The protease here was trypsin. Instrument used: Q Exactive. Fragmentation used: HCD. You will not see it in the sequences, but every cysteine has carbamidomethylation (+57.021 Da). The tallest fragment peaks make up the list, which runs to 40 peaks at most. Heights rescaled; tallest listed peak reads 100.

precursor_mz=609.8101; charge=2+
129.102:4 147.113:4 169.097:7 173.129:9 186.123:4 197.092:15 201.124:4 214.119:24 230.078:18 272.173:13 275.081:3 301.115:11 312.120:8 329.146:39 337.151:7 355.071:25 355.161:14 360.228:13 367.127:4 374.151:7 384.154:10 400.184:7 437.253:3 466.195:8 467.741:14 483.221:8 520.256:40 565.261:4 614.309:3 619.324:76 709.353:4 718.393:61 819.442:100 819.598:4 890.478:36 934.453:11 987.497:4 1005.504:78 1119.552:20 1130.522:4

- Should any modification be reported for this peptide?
  None to report.

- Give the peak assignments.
  147.113 = y1, 360.228 = y4, 520.256 = y5, 619.324 = y6, 718.393 = y7, 819.442 = y8, 890.478 = y9, 1005.504 = y10, 1119.552 = y11, 214.119 = b2, 329.146 = b3, 400.184 = b4, 129.102 = y1-H2O, 987.497 = y10-H2O, 197.092 = b2-NH3, 312.120 = b3-NH3, 483.221 = b5-H2O, 186.123 = a2, 173.129 = int(TV-CO), 201.124 = int(TV), 230.078 = int(ND), 275.081 = int(CGG), 301.115 = int(NDA), 374.151 = int(VCGG)

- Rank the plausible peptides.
  VNDATVVCGGVK 99%